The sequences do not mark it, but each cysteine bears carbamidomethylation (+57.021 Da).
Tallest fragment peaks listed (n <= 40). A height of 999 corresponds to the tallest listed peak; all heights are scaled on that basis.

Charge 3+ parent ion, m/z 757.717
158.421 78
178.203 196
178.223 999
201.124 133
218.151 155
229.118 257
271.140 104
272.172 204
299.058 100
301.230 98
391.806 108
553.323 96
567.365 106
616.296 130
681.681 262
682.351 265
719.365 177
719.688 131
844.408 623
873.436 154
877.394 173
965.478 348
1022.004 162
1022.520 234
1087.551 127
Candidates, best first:
1. VELK[GG]GTVRPANDFNPDADAK (0.90)
Mods: a diglycine remnant of ubiquitin on K4
Chemical formula: C97H155N29O34
Matched intensity: 35%
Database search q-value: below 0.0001
Protein: Annexin A6 (ANXA6, P08133)
Organism: Homo sapiens
Residues the ladder does not order: V1-E2, G5-N14, P15-D18, A19-K20
Matched peaks:
m/z 201.124: a2
m/z 218.151: y2
m/z 229.118: b2
m/z 616.296: y6
m/z 681.681: y18 3+
m/z 844.408: y16 2+
m/z 965.478: y17 2+

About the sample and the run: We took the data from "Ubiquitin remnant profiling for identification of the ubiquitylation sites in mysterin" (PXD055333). Source organism: Homo sapiens. Experimental condition: strain: HEK293T; material: cells; genotype: mysterin wild type overexpression; extract: K-ε-GG ubiquitin remnant peptide enrichment. Peptides were generated by digestion with trypsin. Acquisition details: instrument Orbitrap Fusion Lumos, fragmentation HCD.